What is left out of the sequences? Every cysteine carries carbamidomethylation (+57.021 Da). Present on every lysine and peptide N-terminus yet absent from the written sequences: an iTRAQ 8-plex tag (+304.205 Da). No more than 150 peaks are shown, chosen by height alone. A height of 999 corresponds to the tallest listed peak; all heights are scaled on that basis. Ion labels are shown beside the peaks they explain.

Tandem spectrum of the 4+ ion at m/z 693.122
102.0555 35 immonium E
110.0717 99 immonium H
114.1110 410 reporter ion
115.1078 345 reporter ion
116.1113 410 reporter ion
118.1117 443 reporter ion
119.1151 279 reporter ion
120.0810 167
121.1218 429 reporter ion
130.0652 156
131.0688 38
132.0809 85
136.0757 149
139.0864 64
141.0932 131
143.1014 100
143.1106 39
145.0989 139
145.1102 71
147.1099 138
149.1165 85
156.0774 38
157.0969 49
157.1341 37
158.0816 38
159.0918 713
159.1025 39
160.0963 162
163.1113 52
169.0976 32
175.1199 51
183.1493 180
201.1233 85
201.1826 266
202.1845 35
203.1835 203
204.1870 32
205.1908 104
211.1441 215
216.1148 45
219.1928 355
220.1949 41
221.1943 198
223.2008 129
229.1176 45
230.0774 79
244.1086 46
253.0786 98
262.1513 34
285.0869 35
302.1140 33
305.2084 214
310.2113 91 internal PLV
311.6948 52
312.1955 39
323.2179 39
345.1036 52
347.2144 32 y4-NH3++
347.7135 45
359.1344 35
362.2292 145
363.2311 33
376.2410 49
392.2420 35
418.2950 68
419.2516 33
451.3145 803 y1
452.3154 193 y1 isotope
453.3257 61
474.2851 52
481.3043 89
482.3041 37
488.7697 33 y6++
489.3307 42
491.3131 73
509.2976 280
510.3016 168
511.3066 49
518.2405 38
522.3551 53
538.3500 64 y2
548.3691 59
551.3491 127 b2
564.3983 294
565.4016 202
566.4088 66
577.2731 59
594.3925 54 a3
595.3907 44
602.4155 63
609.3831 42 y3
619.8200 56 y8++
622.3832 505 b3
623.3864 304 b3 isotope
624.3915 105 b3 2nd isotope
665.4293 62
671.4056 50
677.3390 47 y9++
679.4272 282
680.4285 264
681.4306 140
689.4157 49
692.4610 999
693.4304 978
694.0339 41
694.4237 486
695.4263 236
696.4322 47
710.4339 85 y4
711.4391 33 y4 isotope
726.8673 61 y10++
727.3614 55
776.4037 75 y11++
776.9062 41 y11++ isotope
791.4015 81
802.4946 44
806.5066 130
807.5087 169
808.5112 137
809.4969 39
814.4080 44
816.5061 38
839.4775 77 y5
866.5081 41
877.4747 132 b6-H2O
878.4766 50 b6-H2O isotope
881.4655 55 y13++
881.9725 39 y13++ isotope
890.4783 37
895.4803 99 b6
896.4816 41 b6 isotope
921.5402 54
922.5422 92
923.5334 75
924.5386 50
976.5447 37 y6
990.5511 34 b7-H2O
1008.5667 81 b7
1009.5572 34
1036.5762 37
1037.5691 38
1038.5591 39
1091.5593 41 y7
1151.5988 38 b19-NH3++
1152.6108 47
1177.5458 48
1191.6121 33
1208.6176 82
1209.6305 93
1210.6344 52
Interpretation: FVAAN(+0.98)SLPLVVDFN(+0.98)HETASK
Estimated confidence: fairly high, 95%
Monoisotopic mass: 2768.4846 Da
Intensity explained: 32%
Backbone bonds with an ion: 15 of 19
Measured neutral mass: 2768.459 Da
Order taken from the database: F1-V2, A4-S6, P8-L9

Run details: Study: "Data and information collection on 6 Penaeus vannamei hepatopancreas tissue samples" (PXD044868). The sample was prepared from Penaeus vannamei. Sample conditions: material: hepatopancreas; treatment: white spot syndrome virus infection; time: 12 h post infection. Digestion protease: trypsin. The instrument was Q Exactive HF.